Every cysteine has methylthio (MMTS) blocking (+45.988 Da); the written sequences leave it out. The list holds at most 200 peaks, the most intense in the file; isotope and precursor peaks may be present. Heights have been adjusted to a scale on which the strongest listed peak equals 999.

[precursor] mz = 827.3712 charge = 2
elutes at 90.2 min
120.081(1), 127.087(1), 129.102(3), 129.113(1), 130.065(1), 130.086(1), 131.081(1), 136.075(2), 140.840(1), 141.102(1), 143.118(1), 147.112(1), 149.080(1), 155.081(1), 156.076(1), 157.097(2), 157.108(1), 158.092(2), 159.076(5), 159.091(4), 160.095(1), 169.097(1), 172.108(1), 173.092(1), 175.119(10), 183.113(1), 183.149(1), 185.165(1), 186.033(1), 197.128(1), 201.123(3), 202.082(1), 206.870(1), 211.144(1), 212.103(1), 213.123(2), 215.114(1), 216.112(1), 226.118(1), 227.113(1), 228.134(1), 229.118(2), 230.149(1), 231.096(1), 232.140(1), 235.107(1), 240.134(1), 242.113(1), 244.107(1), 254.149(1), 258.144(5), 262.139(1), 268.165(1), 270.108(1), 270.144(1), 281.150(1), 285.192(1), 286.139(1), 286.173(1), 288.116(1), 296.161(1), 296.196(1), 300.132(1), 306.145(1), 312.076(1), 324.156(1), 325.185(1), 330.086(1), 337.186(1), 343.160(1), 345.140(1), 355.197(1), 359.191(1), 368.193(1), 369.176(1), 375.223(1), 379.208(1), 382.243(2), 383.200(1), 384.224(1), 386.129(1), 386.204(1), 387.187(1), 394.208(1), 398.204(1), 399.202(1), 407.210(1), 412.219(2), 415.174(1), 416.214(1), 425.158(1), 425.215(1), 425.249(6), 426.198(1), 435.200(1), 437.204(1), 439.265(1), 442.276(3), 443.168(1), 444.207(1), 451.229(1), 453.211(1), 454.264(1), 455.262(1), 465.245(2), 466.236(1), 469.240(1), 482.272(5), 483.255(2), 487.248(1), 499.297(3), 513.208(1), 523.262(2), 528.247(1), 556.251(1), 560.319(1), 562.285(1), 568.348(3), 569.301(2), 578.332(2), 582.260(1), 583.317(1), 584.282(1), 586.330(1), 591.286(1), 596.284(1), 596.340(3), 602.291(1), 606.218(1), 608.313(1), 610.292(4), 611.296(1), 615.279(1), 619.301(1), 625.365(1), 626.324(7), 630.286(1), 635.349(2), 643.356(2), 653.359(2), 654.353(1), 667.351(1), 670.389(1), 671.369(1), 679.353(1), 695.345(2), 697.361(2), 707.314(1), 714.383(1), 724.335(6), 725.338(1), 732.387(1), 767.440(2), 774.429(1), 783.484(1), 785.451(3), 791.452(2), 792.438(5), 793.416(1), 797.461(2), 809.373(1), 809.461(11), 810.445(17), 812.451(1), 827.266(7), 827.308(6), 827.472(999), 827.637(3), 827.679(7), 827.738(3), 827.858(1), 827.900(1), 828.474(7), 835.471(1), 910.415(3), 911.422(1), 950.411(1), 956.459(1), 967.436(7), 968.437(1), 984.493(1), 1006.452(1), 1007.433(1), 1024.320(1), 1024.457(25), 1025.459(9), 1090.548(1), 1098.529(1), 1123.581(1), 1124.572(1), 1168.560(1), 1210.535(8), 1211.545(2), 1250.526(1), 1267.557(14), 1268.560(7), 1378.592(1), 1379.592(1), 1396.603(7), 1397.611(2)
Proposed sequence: TGVEGWGGWNSGSGFR [0.99]
Molecular formula: C73H100N22O23
Calculated monoisotopic mass: 1652.7332 Da
Matched intensity: 12%
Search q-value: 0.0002
Organism: Marchantia polymorpha
Measured neutral mass: 1652.728 Da
Annotation: imm F = 120.081, int GV-CO = 129.102, imm R = 129.113, a2 = 131.081, int GV = 157.097, y1-H2O = 157.108, y1-NH3 = 158.092, b2 = 159.076, imm W = 159.091, imm W isotope = 160.095, y1 = 175.119, int VE-CO = 201.123, int NS = 202.082, int GW-CO = 216.112, int VE = 229.118, a3 = 230.149, b3-H2O = 240.134, int GW = 244.107, b3 = 258.144, int GVE = 286.139, int GVEG = 343.160, a4 = 359.191, b4-H2O = 369.176, y3 = 379.208, b4 = 387.187, int GGWN = 415.174, a5 = 416.214, b5-H2O = 426.198, b5 = 444.207, y4 = 466.236, y5 = 523.262, a6 = 602.291, y6 = 610.292, y6 isotope = 611.296, b6 = 630.286, y7-NH3 = 707.314, y7 = 724.335, y7 isotope = 725.338, y8 = 910.415, y8 isotope = 911.422, y9-NH3 = 950.411, y9 = 967.436, y9 isotope = 968.437, y10-H2O = 1006.452, y10-NH3 = 1007.433, y10 = 1024.457, y10 isotope = 1025.459, y11 = 1210.535, y11 isotope = 1211.545, y12-NH3 = 1250.526, y12 = 1267.557, y12 isotope = 1268.560, y13-H2O = 1378.592, y13-H2O isotope = 1379.592, y13 = 1396.603, y13 isotope = 1397.611

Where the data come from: The sample was taken from Marchantia polymorpha. The enzyme used for digestion was trypsin. Acquisition details: instrument Orbitrap Exploris 480, fragmentation HCD.